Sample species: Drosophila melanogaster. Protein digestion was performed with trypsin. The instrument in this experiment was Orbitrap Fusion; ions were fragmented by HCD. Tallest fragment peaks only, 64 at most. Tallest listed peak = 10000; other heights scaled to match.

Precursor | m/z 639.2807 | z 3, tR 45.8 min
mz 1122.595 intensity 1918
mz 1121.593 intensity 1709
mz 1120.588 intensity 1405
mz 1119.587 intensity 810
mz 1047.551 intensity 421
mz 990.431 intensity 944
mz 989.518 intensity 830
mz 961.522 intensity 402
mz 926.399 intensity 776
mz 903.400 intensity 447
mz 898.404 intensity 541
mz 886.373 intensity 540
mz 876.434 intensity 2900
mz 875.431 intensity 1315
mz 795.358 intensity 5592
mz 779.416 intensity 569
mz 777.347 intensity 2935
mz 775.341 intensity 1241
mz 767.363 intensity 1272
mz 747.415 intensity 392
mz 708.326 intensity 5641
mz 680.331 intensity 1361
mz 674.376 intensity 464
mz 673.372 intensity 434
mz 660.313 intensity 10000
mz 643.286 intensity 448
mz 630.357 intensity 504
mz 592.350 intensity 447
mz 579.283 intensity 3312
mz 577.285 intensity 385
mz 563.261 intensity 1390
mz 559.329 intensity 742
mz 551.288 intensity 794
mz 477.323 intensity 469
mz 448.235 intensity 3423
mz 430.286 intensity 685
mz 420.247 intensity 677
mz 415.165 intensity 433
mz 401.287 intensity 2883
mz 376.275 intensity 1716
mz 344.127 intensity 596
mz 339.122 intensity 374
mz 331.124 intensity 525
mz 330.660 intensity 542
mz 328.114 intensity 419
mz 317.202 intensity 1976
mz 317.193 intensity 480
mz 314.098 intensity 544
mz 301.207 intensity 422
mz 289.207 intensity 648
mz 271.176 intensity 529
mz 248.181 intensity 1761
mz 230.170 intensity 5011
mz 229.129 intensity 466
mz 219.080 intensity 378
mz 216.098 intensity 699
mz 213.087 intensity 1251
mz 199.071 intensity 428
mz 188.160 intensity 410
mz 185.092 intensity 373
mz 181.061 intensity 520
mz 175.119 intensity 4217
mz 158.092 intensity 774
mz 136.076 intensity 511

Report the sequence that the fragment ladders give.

The precursor is at m/z 639.2807, its charge is 3+, and its neutral mass is 1914.820 Da.

In the y series, reading runs from the C-terminus and begins at water plus a proton (19.018):
y1 175.119: +156.101 = R
y3 317.193: +142.074 = a mass that would fit A + A
y5 563.261: +246.068 = a gap (could be D + M, in either order)
y6 660.313: +97.052 = P
y7 775.341: +115.028 = D
y8 903.400: +128.059 = Q
y9 990.431: +87.031 = S
From the final y ion to the full peptide (MH+): 925.40 = residues left unassigned

The b ions, taken from the N-terminus, build up from a proton (1.007):
b1 317.202: +316.195 = S with the terminal +229.16
b3 579.283: +262.081 = a gap (could be D + F, or D + M(+15.99), or M + M, in either order)
b4 708.326: +129.043 = E
b5 795.358: +87.032 = S
b6 926.399: +131.041 = M

Result: (tmt)-S[262.081 Da]ESMSQDP[246.068 Da][142.074 Da]R, incomplete where a mass is shown.

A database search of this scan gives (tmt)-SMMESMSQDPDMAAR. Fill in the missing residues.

Gap 262.081 -> MM (262.081)
Gap 246.068 -> DM (246.067)
Gap 142.074 -> AA (142.074)
Its calculated mass is 1914.815 Da, and the precursor gives 1914.820.

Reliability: high, 99%
Annotated peaks:
175.119: y1 +R
317.193: y3 +AA
563.261: y5 +DM
660.313: y6 +P
330.660: y6^2
775.341: y7 +D
903.400: y8 +Q
990.431: y9 +S
317.202: b1 +(tmt)-S
579.283: b3 +MM
708.326: b4 +E
795.358: b5 +S
926.399: b6 +M
158.092: y1-NH3
229.129: y2-NH3
643.286: y6-NH3
886.373: y8-NH3
777.347: b5-H2O
289.207: a1
420.247: a2
551.288: a3
680.331: a4
767.363: a5
898.404: a6
185.092: internal DP-CO
213.087: internal DP
216.098: internal SQ
219.080: internal SM
328.114: internal DPD
331.124: internal SQD
344.127: internal PDM
415.165: internal PDMA
230.170: tag ion